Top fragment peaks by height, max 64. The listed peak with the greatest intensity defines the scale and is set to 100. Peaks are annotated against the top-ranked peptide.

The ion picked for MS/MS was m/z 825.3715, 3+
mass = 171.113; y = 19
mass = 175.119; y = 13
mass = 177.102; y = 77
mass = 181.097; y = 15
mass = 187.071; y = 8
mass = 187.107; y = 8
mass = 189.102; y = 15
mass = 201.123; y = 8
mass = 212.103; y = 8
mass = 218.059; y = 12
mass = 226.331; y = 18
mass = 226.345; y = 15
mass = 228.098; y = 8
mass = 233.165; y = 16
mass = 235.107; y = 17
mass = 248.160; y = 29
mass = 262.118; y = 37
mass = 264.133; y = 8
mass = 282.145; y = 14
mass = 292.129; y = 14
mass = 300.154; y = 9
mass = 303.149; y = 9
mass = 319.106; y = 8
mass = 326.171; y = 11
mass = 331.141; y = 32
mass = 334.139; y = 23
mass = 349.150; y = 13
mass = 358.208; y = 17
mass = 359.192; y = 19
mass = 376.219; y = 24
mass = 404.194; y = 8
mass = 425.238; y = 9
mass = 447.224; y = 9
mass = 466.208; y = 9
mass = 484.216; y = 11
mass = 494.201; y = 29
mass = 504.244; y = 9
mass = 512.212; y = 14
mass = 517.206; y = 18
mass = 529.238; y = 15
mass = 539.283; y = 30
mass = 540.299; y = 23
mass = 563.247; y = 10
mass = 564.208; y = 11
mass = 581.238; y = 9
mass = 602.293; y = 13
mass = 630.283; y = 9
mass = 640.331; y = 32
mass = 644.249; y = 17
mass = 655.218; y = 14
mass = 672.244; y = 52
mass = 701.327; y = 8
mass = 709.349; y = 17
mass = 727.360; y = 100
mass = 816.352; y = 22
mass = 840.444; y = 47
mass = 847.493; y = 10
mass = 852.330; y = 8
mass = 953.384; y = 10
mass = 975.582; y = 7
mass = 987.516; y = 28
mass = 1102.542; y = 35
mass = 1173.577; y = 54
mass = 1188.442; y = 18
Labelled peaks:
- 171.11: internal-GI
- 177.10: a1
- 187.07: internal-AD
- 201.12: internal-LS
- 218.06: internal-C[Carbamidomethyl]G
- 248.16: y2
- 262.12: b2
- 264.13: internal-YQ-CO
- 282.15: internal-PTT-H2O
- 292.13: internal-YQ
- 300.15: internal-PTT
- 319.11: internal-TC[Carbamidomethyl]G
- 331.14: b3-H2O
- 334.14: internal-ADF
- 349.15: b3
- 358.21: y3-H2O
- 359.19: y3-NH3
- 376.22: y3
- 447.22: internal-IADF
- 484.22: a4
- 494.20: b4-H2O
- 512.21: b4
- 517.21: internal-PTTC[Carbamidomethyl]G
- 539.28: y4
- 640.33: y5
- 644.25: a5
- 672.24: b5
- 709.35: y6-H2O
- 727.36: y6
- 840.44: y7
- 852.33: b7-H2O
- 953.38: b8-H2O
- 987.52: y8
- 1102.54: y9
- 1173.58: y10
- 1188.44: b10
Peptide call: [Carbamidomethyl]-FGSYC[Carbamidomethyl]PTTC[Carbamidomethyl]GIADFLSTYQTK
How sure: 75%

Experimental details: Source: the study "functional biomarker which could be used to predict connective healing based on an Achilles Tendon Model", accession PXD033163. organism=Homo sapiens. Conditions of this sample: material: Achilles tendon biopsy; clinical group: acute Achilles tendon rupture; method: C18 nanoLC, Q Exactive HF, data-dependent HCD. Digestion was done with trypsin. Which fragmentation method? HCD.